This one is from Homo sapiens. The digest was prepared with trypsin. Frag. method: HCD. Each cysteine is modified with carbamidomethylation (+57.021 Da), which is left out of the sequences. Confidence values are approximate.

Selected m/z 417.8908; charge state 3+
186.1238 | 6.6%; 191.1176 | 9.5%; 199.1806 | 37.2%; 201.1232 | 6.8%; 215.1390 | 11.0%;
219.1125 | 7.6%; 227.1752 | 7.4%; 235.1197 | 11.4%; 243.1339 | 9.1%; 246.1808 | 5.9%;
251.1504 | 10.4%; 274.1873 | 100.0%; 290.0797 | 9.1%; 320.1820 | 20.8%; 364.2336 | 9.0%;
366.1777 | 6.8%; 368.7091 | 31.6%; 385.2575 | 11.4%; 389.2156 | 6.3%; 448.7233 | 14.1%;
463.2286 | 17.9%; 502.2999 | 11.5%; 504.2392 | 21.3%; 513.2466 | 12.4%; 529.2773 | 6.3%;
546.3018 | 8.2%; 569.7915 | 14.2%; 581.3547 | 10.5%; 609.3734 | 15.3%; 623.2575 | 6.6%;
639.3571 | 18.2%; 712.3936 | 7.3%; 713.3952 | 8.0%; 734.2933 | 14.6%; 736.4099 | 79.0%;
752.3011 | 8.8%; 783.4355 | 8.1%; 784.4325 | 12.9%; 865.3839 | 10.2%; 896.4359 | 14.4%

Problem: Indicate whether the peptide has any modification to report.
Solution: Yes, record deamidation on N8.

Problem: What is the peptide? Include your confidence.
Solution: LLECPHLN[Deamidated]VR
Confidence in the match: 99%

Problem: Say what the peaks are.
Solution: a2 199.1806, LE-CO internal 215.1390, b2 227.1752, PH internal 235.1197, LE internal 243.1339, HL internal 251.1504, y2 274.1873, EC internal 290.0797, y5++ 320.1820, HLN[Deamidated] internal 366.1777, y6++ 368.7091, y3 389.2156, y7++ 448.7233, PHLN[Deamidated] internal 463.2286, y4 502.2999, y8-H2O++ 504.2392, y8++ 513.2466, y9++ 569.7915, y5 639.3571, y6 736.4099, y7 896.4359

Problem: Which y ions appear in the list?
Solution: y2, y3, y4, y5, y6, y7, y8 and y9.